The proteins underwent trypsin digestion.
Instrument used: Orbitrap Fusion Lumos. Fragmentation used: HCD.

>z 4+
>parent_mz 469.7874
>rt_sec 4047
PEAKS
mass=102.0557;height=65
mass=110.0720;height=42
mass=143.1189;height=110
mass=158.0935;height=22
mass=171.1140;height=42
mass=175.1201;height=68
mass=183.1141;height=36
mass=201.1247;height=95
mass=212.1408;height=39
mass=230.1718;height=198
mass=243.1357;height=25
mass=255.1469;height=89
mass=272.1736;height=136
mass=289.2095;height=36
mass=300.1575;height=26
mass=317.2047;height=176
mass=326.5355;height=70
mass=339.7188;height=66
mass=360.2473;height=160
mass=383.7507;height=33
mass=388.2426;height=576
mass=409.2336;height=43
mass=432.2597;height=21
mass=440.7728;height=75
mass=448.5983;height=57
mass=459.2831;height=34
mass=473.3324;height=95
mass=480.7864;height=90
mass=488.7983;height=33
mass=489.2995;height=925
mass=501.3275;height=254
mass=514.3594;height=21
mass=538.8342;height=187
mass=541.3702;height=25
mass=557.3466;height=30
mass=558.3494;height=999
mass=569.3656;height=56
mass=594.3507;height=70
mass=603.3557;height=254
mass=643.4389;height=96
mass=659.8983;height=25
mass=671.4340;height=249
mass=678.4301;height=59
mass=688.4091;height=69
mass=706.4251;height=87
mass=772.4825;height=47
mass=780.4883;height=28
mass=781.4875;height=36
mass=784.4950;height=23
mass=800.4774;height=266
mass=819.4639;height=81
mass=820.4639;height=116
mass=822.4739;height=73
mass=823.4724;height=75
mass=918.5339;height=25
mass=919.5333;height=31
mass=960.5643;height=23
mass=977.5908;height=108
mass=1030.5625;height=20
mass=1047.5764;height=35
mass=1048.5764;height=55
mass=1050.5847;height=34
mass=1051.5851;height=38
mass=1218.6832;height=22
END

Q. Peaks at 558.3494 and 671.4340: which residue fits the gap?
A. The observed gap, 113.0846, agrees with the residue mass of leucine or isoleucine (L/I), 113.0841.

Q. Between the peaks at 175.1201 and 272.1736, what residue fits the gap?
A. Difference 97.0535, in line with proline (P) (residue mass 97.0528).

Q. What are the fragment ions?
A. [(175.1201, "y1"), (272.1736, "y2"), (409.2336, "y3"), (383.7507, "y4++"), (440.7728, "y5++"), (977.5908, "y6"), (489.2995, "y6++"), (326.5355, "y6+++"), (538.8342, "y7++"), (603.3557, "y8++"), (659.8983, "y9++"), (688.4091, "y10++"), (317.2047, "b1"), (388.2426, "b2"), (501.3275, "b3"), (558.3494, "b4"), (671.4340, "b5"), (800.4774, "b6"), (158.0935, "y1-NH3"), (255.1469, "y2-NH3"), (432.2597, "y5-NH3++"), (960.5643, "y6-NH3"), (480.7864, "y6-NH3++"), (594.3507, "y8-H2O++"), (289.2095, "a1"), (360.2473, "a2"), (473.3324, "a3"), (643.4389, "a5"), (772.4825, "a6"), (143.1189, "int IG-CO"), (171.1140, "int IG"), (243.1357, "int IE"), (300.1575, "int GIE"), (569.3656, "int PNK(tmt)"), (706.4251, "int PNK(tmt)H"), (102.0557, "imm(E)"), (110.0720, "imm(H)"), (230.1718, "cleaved tag")]

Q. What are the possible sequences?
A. (tmt)-SAIGIEVPNK(tmt)HPR
Confidence: 0.99
Could also be: none close

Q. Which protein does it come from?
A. Cell divisionFtsK/SpoIIIE (Dhaf_2954, B8FYQ4), residues 486 to 498.

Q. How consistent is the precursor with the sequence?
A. The error is +5.8 ppm, given a calculated m/z of 469.7847.

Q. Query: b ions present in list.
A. b1, b2, b3, b4, b5 and b6.